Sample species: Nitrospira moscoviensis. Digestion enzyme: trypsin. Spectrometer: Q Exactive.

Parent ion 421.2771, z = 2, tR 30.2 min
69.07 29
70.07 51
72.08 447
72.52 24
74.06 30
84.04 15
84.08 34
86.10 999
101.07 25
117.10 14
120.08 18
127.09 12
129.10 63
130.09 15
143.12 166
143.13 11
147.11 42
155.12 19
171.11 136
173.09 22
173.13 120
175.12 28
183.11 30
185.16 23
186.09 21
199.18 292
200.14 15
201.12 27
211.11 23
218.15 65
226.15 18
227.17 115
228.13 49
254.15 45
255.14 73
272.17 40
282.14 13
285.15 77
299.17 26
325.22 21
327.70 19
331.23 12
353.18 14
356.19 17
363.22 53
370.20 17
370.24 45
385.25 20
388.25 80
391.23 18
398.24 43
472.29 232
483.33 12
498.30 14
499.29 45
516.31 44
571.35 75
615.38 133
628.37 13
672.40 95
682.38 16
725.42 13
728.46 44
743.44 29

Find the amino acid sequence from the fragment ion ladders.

With m/z 421.2771 and charge 2+, the precursor has a neutral mass of 840.540 Da.

y series (read from the C-terminus; start 19.018, water plus a proton):
y1 147.11: +128.09 = K
y2 218.15: +71.04 = A
y3 331.23: +113.08 = L/I
y4 388.25: +57.02 = G
y5 516.31: +128.06 = Q
y6 615.38: +99.07 = V
y7 728.46: +113.08 = L/I
Intact peptide (MH+) less the final y ion: 113.09 = L/I

The peptide comes out as ILVQGIAK, calculated mass 840.543 Da. The masses do not tell L from I, so that choice is not read from the ladders.

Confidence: 99%
Annotated peaks: V immonium = 72.08 | Q-NH3 immonium = 84.04 | K-NH3 immonium = 84.08 | L/I immonium = 86.10 | Q immonium = 101.07 | y1-H2O = 129.10 | y1-NH3 = 130.09 | internal GI-CO = 143.12 | y1 = 147.11 | internal GI = 171.11 | internal QG = 186.09 | a2 = 199.18 | y2-H2O = 200.14 | y2-NH3 = 201.12 | y2 = 218.15 | b2 = 227.17 | internal VQ = 228.13 | internal VQG = 285.15 | internal QGI = 299.17 | y3 = 331.23 | internal QGIA = 370.20 | y4-H2O = 370.24 | y4 = 388.25 | internal LVQG = 398.24 | y5-NH3 = 499.29 | y5 = 516.31 | y6 = 615.38 | y7 = 728.46